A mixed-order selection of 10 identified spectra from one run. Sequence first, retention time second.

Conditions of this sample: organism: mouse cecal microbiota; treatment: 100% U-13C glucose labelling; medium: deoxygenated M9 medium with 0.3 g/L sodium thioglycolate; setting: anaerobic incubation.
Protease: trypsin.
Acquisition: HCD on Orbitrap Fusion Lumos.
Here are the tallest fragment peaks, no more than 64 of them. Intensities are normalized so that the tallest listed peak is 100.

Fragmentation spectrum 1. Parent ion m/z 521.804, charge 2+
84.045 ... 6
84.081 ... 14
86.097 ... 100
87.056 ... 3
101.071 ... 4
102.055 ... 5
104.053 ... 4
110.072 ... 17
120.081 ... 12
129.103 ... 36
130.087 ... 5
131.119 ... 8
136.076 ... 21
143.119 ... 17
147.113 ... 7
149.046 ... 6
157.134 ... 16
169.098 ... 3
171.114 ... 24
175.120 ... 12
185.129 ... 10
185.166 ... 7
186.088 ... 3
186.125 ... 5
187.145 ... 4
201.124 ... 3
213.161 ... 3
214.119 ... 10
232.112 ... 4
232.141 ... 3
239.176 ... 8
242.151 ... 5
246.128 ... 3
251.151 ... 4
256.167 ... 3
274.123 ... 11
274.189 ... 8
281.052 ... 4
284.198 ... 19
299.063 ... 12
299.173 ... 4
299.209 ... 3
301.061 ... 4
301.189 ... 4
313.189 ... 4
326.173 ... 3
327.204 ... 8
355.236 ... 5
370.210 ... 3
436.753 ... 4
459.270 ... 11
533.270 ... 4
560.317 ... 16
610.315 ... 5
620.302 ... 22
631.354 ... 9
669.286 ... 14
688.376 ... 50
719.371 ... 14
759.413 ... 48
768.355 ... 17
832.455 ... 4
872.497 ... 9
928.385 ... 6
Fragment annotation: y1 +R = 175.120, y2 +G = 232.141, y5 +GAV = 459.270, y6 +T = 560.317, y7 +A = 631.354, y8 +G = 688.376, y9 +A = 759.413, y10 +I = 872.497, y10²⁺ = 436.753, b2 +VA = 171.114, b3 +I = 284.198, b4 +A = 355.236, a2 = 143.119, internal AI-CO = 157.134, internal AI = 185.129, internal IAG = 242.151, internal AIA = 256.167, internal AIAG = 313.189, L/I immonium = 86.097
Candidate peptides:
* VAIAGATGAVGR 99%
tR = 17.3 min

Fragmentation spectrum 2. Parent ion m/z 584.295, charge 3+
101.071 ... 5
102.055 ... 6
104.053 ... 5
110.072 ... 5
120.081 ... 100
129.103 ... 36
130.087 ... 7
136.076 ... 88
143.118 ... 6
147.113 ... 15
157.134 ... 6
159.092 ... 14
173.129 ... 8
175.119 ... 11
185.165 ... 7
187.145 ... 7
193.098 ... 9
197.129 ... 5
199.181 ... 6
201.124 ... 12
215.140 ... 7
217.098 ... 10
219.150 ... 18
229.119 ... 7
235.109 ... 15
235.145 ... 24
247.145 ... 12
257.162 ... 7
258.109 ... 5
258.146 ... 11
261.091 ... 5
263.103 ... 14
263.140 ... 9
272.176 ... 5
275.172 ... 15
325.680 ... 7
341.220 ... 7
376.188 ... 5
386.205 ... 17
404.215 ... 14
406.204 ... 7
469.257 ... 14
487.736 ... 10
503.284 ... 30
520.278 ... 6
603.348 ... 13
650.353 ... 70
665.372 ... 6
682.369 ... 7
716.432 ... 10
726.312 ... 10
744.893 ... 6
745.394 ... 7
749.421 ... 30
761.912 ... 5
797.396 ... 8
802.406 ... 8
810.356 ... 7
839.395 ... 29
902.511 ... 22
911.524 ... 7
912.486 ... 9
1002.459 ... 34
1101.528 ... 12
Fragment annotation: y1 +K = 147.113, y2 +Q = 275.172, y3 +E = 404.215, y4 +V = 503.284, y5 +F = 650.353, y5²⁺ = 325.680, y6 +V = 749.421, y7 +Y = 912.486, y12²⁺ = 744.893, y13²⁺ +D = 802.406, b2 +FD = 263.103, b6 = 726.312, b7 +I = 839.395, b8 +Y = 1002.459, b9 +V = 1101.528, y1-H2O = 129.103, y1-NH3 = 130.087, y2-H2O = 257.162, y2-NH3 = 258.146, y3-H2O = 386.205, a2 = 235.109, internal DI-CO = 201.124, internal VF-CO = 219.150, internal DI = 229.119, internal YV-CO = 235.145, internal VF = 247.145, internal EQ = 258.109, internal YV = 263.140, internal FVE = 376.188, internal YKDI = 520.278, Q immonium = 101.071, E immonium = 102.055, F immonium = 120.081, Y immonium = 136.076, y12²⁺+i = 745.394
Candidate peptides:
* FDGYKDIYVFVEQK 99%
tR = 63.1 min

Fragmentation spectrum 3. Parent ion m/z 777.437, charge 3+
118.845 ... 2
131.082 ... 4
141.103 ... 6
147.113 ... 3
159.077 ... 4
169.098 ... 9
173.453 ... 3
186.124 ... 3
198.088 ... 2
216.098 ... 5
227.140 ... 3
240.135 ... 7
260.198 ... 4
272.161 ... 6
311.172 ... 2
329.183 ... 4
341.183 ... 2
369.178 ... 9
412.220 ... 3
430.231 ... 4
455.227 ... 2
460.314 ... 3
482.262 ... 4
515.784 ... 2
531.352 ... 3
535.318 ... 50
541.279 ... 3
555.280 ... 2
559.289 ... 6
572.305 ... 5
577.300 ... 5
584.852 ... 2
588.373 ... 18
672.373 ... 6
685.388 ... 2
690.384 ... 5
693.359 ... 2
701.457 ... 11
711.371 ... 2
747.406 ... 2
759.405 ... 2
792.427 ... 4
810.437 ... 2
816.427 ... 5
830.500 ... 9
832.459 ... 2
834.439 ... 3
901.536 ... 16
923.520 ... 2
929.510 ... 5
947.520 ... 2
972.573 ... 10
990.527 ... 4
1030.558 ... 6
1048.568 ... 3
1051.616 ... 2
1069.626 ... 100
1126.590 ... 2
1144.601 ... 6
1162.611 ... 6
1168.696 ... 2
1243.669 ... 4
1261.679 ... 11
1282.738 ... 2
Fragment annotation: y1 +K = 147.113, y2 +L = 260.198, y4 +TV = 460.314, y5 +A = 531.352, y6 +G = 588.373, y7 +L = 701.457, y8 +E = 830.500, y9 +A = 901.536, y10 +A = 972.573, y11 +P = 1069.626, y11²⁺ = 535.318, y12 +V = 1168.696, y12²⁺ = 584.852, y13 +N = 1282.738, b2 +SA = 159.077, b3 +I = 272.161, b4 +G = 329.183, b5 +T = 430.231, b6 +F = 577.300, b7 +L = 690.384, b8 +G = 747.406, b9 +S = 834.439, b10 +L = 947.520, b11 +T = 1048.568, b12 +N = 1162.611, b13 +V = 1261.679, y11-H2O = 1051.616, b4-H2O = 311.172, b5-H2O = 412.220, b6-H2O = 559.289, b7-H2O = 672.373, b9-H2O = 816.427, b10-H2O = 929.510, b11-H2O = 1030.558, b12-H2O = 1144.601, b13-H2O = 1243.669, a2 = 131.082, internal PA-CO = 141.103, internal PA = 169.098, internal TN-H2O = 198.088, internal TN = 216.098, internal PAA = 240.135, internal PAAE = 369.178, internal PAAEL = 482.262
Candidate peptides:
* SAIGTFLGSLTNVPAAELGATVLK 99%
tR = 80.5 min

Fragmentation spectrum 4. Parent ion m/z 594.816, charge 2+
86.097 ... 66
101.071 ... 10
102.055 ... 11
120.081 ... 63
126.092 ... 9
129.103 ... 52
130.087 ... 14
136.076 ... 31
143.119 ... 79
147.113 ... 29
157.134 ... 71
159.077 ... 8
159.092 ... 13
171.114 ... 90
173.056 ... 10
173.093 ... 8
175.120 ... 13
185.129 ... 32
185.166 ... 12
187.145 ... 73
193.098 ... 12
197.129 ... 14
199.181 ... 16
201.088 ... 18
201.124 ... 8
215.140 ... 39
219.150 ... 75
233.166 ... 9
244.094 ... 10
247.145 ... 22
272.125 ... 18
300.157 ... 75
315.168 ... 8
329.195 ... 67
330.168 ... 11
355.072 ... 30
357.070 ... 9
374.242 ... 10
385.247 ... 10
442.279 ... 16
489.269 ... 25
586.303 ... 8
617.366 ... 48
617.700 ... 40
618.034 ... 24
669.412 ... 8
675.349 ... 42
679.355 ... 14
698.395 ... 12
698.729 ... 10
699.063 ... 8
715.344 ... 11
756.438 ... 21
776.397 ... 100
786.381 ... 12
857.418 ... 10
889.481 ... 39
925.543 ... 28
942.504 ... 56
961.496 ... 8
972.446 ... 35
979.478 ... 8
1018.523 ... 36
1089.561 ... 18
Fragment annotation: y1 +K = 147.113, y3 +QV = 374.242, y4 +D = 489.269, y5 +W = 675.349, y6 +T = 776.397, y7 +I = 889.481, y8 +E = 1018.523, y9 +A = 1089.561, b2 +VA = 171.114, b3 +E = 300.157, y1-H2O = 129.103, y1-NH3 = 130.087, a2 = 143.119, parent-NH3²⁺ = 586.303, L/I immonium = 86.097, Q immonium = 101.071, E immonium = 102.055, W immonium = 159.092
Candidate peptides:
* VAEITWDQVK 99%
tR = 37.8 min

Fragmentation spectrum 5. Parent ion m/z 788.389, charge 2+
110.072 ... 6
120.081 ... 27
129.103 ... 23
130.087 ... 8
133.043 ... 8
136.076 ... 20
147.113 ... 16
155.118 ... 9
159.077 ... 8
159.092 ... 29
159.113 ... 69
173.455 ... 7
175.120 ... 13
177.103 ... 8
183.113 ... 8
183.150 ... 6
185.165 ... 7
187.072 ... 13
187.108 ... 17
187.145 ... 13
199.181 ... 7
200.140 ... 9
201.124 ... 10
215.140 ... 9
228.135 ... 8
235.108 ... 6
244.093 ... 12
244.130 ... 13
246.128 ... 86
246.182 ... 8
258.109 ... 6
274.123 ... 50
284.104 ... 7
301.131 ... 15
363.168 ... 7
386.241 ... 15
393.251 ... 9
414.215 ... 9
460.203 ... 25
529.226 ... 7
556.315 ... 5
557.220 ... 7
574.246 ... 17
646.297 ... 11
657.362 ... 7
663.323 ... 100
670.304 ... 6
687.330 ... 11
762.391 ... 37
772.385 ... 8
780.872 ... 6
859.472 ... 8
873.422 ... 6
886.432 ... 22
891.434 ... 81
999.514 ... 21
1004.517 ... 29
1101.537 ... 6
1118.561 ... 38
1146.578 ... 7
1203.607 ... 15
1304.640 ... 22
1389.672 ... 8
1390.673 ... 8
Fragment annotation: y1 +K = 147.113, y2 +V = 246.182, y3 +F = 393.251, y4 +Y = 556.315, y5 +T = 657.362, y6 +D = 772.385, y7 +N = 886.432, y8 +I = 999.514, y9 +F = 1146.578, y10 +G = 1203.607, y12 +GE = 1389.672, b2 +SV = 187.108, b3 +G = 244.130, y1-H2O = 129.103, y1-NH3 = 130.087, a2 = 159.113, internal GEG = 244.093, F immonium = 120.081, Y immonium = 136.076, y12+i = 1390.673
Candidate peptides:
* SVGEGFINDTYFVK 99%
Further peaks fit a co-eluting peptide: C[Carbamidomethyl]LWNIEVPNNYR/2 at m/z 789.38, with y1 = 175.120, b2 = 274.123, b3 = 460.203, b4 = 574.246, y5 = 663.323, b5 = 687.330, y6 = 762.391, y7 = 891.434, y8 = 1004.517, y9 = 1118.561, y10 = 1304.640
tR = 60.4 min

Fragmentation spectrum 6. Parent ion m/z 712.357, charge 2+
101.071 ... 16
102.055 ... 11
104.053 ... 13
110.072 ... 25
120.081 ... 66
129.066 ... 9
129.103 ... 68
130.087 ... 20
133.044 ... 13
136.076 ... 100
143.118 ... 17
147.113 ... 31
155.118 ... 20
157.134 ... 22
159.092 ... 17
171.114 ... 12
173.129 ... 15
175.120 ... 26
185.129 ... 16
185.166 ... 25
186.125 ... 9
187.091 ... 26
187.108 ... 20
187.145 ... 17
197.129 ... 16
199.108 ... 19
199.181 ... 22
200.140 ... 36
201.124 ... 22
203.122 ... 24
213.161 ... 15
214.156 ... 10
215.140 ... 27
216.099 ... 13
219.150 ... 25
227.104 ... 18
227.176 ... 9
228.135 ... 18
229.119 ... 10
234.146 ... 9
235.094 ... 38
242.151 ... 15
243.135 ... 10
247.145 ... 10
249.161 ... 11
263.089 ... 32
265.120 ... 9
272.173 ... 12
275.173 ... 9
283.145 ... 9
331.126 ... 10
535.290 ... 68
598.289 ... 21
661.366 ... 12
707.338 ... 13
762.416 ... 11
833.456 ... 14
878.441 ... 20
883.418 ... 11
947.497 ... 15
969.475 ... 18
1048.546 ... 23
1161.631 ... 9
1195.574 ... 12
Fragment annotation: y1 +K = 147.113, y3 +GA = 275.173, y5 +PY = 535.290, y7 +NI = 762.416, y8 +A = 833.456, y9 +N = 947.497, y10 +T = 1048.546, y11 +L = 1161.631, b2 +MM = 263.089, y1-H2O = 129.103, y1-NH3 = 130.087, y2-H2O = 200.140, y2-NH3 = 201.124, a2 = 235.094, M immonium = 104.053, Y immonium = 136.076
Candidate peptides:
* MMLTNANIPYGAK 99%
tR = 41.8 min

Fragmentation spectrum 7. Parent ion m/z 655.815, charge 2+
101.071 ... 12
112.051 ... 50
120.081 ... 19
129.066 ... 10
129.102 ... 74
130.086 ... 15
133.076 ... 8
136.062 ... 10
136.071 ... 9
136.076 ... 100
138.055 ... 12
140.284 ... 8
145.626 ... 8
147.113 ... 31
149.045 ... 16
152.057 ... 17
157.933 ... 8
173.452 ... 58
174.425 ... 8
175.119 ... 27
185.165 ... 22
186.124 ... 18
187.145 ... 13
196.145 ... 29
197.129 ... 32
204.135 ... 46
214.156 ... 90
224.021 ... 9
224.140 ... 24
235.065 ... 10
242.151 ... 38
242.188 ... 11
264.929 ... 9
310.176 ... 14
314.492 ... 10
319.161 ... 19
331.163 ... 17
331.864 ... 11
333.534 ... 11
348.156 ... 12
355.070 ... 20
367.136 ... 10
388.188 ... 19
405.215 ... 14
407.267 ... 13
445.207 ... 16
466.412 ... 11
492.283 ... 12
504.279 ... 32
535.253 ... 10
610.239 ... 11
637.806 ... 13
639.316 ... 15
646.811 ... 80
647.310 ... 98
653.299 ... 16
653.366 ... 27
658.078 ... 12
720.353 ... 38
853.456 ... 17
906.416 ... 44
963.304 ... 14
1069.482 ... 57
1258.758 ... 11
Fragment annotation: y1 +K = 147.113, y2 +G = 204.135, y3 +D = 319.161, y5 +GK = 504.279, y7 +SE = 720.353, y9 +GE = 906.416, y10 +Y = 1069.482, b2 +QL = 242.151, b3 +Y = 405.215, y1-H2O = 129.102, y1-NH3 = 130.086, y2-H2O = 186.124, b2-H2O = 224.140, b3-NH3 = 388.188, b4-NH3 = 445.207, a1 = 101.071, a2 = 214.156, parent-H2O²⁺ = 646.811, parent-NH3²⁺ = 647.310, Y immonium = 136.076
Candidate peptides:
* QLYGESEGKDGK 99%
tR = 9.3 min

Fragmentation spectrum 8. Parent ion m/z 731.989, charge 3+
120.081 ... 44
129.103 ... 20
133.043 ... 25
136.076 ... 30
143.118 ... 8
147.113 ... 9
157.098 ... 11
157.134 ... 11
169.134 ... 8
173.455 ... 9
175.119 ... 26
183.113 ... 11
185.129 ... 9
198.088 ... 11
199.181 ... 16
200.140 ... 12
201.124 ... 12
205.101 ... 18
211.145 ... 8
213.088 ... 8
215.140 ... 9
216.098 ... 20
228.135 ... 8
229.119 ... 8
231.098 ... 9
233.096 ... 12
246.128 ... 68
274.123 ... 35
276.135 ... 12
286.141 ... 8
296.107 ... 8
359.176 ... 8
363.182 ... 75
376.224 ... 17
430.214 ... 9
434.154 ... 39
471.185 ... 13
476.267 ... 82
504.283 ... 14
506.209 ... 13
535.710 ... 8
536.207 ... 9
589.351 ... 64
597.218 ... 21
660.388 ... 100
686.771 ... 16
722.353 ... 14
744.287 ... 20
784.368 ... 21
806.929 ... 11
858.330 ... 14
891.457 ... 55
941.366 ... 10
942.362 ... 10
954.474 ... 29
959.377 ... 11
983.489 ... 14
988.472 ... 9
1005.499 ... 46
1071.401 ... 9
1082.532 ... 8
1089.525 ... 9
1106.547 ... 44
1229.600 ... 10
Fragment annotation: y1 +R = 175.119, y3 +GM = 363.182, y4 +L = 476.267, y5 +I = 589.351, y6 +A = 660.388, y8 +C[Carbamidomethyl]A = 891.457, y9 +N = 1005.499, y10 +T = 1106.547, b2 +C[Carbamidomethyl]L = 274.123, b3 +C[Carbamidomethyl] = 434.154, b4 +Y = 597.218, b5 +F = 744.287, b6 +N = 858.330, b7 +T = 959.377, y9-NH3 = 988.472, y10-NH3 = 1089.525, b7-H2O = 941.366, b8-NH3 = 1071.401, a1 = 133.043, a2 = 246.128, internal AI-CO = 157.134, internal AI = 185.129, internal NT-H2O = 198.088, internal TE-H2O = 213.088, internal NT = 216.098, internal TE = 231.098, F immonium = 120.081, Y immonium = 136.076, b7-H2O+i = 942.362
Candidate peptides:
* C[Carbamidomethyl]LC[Carbamidomethyl]YFNTETNC[Carbamidomethyl]AAILGMR 99%
tR = 67.3 min

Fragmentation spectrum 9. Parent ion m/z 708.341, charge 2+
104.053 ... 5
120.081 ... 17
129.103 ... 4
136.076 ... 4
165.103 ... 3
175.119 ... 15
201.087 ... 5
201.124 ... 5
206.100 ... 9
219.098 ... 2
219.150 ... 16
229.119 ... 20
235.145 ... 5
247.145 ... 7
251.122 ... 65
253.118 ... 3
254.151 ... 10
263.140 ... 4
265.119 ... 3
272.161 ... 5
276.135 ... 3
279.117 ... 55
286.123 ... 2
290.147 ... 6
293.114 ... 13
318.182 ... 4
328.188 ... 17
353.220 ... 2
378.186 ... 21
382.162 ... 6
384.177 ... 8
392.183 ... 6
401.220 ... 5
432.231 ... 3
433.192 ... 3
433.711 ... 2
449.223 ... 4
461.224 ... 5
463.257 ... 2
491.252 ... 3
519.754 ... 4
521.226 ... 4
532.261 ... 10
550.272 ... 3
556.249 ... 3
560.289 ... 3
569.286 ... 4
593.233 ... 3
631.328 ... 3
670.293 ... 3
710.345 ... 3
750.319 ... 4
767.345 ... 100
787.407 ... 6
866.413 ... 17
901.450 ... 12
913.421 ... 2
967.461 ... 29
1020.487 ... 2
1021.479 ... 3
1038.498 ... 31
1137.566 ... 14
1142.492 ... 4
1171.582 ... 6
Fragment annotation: y1 +R = 175.119, y2 +D = 290.147, y4 +HE = 556.249, y5 +N = 670.293, y6 +P = 767.345, y6²⁺ = 384.177, y7 +V = 866.413, y7²⁺ = 433.711, y8 +T = 967.461, y9 +A = 1038.498, y9²⁺ = 519.754, y10 +V = 1137.566, y10²⁺ = 569.286, b2 +MF = 279.117, b3 +V = 378.186, b4 +A = 449.223, b5 +T = 550.272, y6-NH3 = 750.319, y9-H2O = 1020.487, y9-NH3 = 1021.479, b5-H2O = 532.261, b6-H2O = 631.328, a2 = 251.122, internal TV = 201.124, internal FV-CO = 219.150, internal FV = 247.145, internal VAT-H2O = 254.151, internal VAT = 272.161, internal FVA = 318.182, internal PNHED = 593.233, M immonium = 104.053, F immonium = 120.081
Candidate peptides:
* MFVATVPNHEDR 99%
tR = 19.4 min

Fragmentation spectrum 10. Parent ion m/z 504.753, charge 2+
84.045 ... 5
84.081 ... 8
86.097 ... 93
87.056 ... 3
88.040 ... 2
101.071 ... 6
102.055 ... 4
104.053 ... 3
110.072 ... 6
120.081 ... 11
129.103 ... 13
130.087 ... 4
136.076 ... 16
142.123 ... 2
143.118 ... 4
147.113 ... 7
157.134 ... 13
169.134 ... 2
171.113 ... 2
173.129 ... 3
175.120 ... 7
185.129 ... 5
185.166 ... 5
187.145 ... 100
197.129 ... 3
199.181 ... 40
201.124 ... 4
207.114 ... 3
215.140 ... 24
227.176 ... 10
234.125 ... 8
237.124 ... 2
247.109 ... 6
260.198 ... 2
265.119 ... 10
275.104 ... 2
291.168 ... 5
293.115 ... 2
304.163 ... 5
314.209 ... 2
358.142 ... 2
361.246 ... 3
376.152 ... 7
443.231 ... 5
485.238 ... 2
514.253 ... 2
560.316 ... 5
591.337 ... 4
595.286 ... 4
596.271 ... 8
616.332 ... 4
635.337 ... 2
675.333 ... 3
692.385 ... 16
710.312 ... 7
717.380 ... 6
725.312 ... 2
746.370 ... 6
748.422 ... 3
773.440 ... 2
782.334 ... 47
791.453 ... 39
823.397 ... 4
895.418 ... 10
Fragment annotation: y1 +R = 175.120, y2 +E = 304.163, y4 +YE = 596.271, y5 +E = 725.312, y6 +G = 782.334, y7 +L = 895.418, b2 +IL = 227.176, a2 = 199.181, E-H2O immonium = 84.045, L/I immonium = 86.097, E immonium = 102.055, Y immonium = 136.076
Candidate peptides:
* ILGEYEER 99%
Further peaks fit a co-eluting peptide: TIVTTETIK/2 at m/z 503.29, with y1 = 147.113, b2 = 215.140, y2 = 260.198, b3 = 314.209, y3 = 361.246, y5 = 591.337, y6 = 692.385, y7 = 791.453
tR = 17.5 min